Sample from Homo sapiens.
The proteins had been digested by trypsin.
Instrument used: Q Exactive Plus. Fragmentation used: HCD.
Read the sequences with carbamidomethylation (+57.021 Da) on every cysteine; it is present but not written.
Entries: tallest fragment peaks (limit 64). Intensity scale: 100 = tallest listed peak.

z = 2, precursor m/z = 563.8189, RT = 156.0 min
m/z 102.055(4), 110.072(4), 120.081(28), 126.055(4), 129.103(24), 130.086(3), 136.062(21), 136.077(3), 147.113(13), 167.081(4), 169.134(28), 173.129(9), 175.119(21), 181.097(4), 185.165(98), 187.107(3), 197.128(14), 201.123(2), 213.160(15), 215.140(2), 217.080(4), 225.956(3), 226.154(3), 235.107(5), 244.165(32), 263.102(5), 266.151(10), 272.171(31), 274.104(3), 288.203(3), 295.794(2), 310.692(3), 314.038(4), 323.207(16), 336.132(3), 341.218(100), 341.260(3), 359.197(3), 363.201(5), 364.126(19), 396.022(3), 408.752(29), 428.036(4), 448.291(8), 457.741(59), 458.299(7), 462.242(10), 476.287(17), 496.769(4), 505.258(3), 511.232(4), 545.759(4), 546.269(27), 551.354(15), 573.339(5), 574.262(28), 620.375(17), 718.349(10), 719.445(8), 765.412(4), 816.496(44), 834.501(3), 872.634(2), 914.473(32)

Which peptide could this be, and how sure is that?
1. LVPVS[+79.9663]PLPPK 99%

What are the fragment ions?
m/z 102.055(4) n/a, 110.072(4) n/a, 120.081(28) n/a, 126.055(4) n/a, 129.103(24) y1-H2O, 130.086(3) y1-NH3, 136.062(21) n/a, 136.077(3) n/a, 147.113(13) y1, 167.081(4) n/a, 169.134(28) VP-CO internal, 173.129(9) n/a, 175.119(21) n/a, 181.097(4) n/a, 185.165(98) a2, 187.107(3) n/a, 197.128(14) VP internal, 201.123(2) n/a, 213.160(15) b2, 215.140(2) n/a, 217.080(4) n/a, 225.956(3) n/a, 226.154(3) y2-H2O, 235.107(5) n/a, 244.165(32) y2, 263.102(5) n/a, 266.151(10) n/a, 272.171(31) n/a, 274.104(3) n/a, 288.203(3) n/a, 295.794(2) n/a, 310.692(3) y6-H3PO4^2, 314.038(4) n/a, 323.207(16) y3-H2O, 336.132(3) n/a, 341.218(100) y3, 341.260(3) n/a, 359.197(3) n/a, 363.201(5) n/a, 364.126(19) PVS[+79.9663] internal, 396.022(3) n/a, 408.752(29) y8-H3PO4^2, 428.036(4) n/a, 448.291(8) n/a, 457.741(59) y8^2, 458.299(7) n/a, 462.242(10) n/a, 476.287(17) n/a, 496.769(4) n/a, 505.258(3) n/a, 511.232(4) n/a, 545.759(4) n/a, 546.269(27) n/a, 551.354(15) y5, 573.339(5) n/a, 574.262(28) PVS[+79.9663]PL internal, 620.375(17) y6-H3PO4, 718.349(10) y6, 719.445(8) y7-H3PO4, 765.412(4) n/a, 816.496(44) y8-H3PO4, 834.501(3) n/a, 872.634(2) n/a, 914.473(32) y8

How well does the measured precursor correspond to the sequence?
The calculated value is m/z 563.8172, and the resulting error is +3.0 ppm.

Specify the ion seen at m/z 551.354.
That peak, m/z 551.354, is y5: the last 5 residues (PLPPK), charge 1+.

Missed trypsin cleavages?
No site was missed.